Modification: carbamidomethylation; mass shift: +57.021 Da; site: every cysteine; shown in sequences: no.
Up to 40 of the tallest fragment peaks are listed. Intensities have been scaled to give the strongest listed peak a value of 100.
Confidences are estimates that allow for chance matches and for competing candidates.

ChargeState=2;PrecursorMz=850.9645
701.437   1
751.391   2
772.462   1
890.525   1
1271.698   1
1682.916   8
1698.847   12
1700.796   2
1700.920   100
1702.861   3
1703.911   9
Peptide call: QATKEAGEIAGLKVER at M+1
Confidence: long shot
Next best: Q[+0.9840]ATKEAGEIAGLKVER, long shot
Either deamidation, or the instrument picked a heavier isotope.
Measured neutral mass: 1699.914 Da (M+1 peak)
Peak labels, assuming the first: 701.437 y6, 772.462 y7, 1271.698 y12

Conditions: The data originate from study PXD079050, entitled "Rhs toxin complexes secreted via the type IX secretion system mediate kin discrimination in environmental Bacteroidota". Sample: Chryseobacterium nematophagum. Conditions of this sample: material: culture supernatant (secreted proteins); genotype: wild type; time: overnight culture; extract: TCA precipitation. The digest was prepared with trypsin. The spectra were recorded on timsTOF HT.